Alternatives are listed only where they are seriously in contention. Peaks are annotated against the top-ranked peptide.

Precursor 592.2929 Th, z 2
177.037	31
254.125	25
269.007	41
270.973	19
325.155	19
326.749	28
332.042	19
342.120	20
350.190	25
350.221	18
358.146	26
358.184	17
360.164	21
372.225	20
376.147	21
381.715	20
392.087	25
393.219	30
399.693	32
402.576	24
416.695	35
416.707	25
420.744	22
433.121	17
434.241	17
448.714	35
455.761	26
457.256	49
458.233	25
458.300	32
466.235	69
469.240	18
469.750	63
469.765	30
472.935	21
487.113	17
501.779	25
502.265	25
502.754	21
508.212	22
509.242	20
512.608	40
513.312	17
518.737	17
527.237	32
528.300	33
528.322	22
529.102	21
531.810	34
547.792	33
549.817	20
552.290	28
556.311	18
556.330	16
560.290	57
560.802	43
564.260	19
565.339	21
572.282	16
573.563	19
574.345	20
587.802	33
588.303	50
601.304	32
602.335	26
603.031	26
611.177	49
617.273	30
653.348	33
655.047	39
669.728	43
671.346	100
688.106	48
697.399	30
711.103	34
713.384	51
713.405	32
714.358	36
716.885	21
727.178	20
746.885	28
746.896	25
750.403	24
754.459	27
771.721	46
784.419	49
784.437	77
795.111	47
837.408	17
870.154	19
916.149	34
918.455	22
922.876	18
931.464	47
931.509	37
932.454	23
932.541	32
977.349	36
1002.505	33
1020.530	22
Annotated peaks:
mz,ion
358.184,b3
457.256,b4
556.311,b5
671.346,b6
784.437,b7
931.464,b8
466.235,b8++
1002.505,b9
653.348,b6-H2O
528.322,a5
560.290,prec-CH4SO++
Assignment: SNRVVDLM(ox)AY
ID confidence: 0.90
Lower-ranked matches: -
Mods: oxidation on M8; Formula: C50H82N14O17S; Precursor mass error: +0.8 ppm; Matched intensity: 17%; Residues whose order the peaks leave open: S1-R3

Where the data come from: Sample source (organism): Mus musculus. Conditions of this sample: material: muscle; extract: endogenous peptide extract. No enzymatic digestion preceded the measurement of these peptides. Mass spectrometer: timsTOF HT.